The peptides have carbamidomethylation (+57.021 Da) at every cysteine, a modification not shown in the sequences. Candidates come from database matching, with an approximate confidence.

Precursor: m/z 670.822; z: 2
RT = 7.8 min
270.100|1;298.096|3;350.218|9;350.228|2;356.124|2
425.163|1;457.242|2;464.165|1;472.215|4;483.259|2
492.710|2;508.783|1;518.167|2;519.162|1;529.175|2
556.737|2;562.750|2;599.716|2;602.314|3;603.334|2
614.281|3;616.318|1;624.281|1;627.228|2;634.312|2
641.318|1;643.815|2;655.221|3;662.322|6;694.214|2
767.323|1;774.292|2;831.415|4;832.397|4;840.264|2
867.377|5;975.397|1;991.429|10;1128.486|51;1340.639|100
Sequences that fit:
* IVHCGGDGAGQAAK (prob. 90%)
Mods: only the fixed ones
Explained intensity: 72%
Cleavages seen: 4 of 13
Organism: Brucella abortus
Residues the ladder does not order: C4-A9, G10-K14
Peak annotations:
ion	m/z
b3	350.218
y5-NH3	457.242
y13²⁺	614.281
b9	867.377
y11	991.429
y12	1128.486
precursor	1340.639

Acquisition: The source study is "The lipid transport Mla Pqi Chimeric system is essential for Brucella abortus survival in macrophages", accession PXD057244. Organism(s): Brucella abortus. Digestion was done with trypsin. The instrument used was timsTOF Pro.